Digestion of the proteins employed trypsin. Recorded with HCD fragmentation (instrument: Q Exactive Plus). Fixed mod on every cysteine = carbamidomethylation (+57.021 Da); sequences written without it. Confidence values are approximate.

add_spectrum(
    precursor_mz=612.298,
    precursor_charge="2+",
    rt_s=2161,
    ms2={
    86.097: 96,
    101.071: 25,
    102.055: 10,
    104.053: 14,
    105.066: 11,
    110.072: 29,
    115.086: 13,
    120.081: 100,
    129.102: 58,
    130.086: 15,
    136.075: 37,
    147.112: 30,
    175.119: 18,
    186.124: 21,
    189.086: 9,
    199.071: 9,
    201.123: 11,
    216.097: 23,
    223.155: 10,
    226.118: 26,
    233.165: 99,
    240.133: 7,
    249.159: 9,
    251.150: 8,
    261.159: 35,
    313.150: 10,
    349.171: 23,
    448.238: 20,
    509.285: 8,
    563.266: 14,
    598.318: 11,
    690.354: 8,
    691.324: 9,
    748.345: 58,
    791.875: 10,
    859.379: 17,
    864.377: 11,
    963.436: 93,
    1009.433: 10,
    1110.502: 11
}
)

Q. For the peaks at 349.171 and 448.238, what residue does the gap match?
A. Here the gap is 99.067, a match for valine (V) with its residue mass of 99.068.

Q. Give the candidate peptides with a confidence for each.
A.
1) LFSQGQDVSDK	99%

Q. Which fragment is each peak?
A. imm. F = 120.081, a2+ = 233.165, imm. L/I = 86.097, y9+ = 963.436, y1-H2O+ = 129.102, y7+ = 748.345, b2+ = 261.159, y1+ = 147.112, imm. Q = 101.071, internal SQ = 216.097, y3+ = 349.171, y4+ = 448.238, y8-NH3+ = 859.379, y1-NH3+ = 130.086, y5+ = 563.266, y10+ = 1110.502, y6+ = 691.324

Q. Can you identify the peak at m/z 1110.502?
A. Peak m/z 1110.502 -> y10+: the last 10 residues (FSQGQDVSDK), charge 1+.

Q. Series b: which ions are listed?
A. b2.

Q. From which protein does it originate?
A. Afadin (Afdn, Q9QZQ1), residues 1793 to 1803.

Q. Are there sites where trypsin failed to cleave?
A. No.